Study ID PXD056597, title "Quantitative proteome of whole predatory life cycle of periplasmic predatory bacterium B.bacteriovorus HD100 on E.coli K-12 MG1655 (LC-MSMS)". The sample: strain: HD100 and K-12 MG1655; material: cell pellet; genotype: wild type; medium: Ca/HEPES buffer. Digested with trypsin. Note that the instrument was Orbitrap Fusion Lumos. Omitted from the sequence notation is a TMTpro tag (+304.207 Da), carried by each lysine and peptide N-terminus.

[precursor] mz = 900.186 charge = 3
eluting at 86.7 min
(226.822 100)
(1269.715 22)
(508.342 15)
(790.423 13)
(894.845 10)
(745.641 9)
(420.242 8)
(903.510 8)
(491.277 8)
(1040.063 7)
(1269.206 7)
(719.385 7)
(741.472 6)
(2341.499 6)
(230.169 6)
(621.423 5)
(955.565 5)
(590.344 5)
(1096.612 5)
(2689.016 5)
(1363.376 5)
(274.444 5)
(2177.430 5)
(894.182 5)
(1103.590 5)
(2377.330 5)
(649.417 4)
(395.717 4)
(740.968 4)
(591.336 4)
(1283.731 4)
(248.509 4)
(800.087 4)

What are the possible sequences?
DAVEALAEDALNKEIGK (99%)

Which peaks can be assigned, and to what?
y2 = 508.342, y3 = 621.423, y8^2 = 740.968, b1 = 420.242, b2 = 491.277, b3 = 590.344, b4 = 719.385, b5 = 790.423, b6 = 903.510, b8 = 1103.590, prec-H2O^3 = 894.182, y8^2 13C = 741.472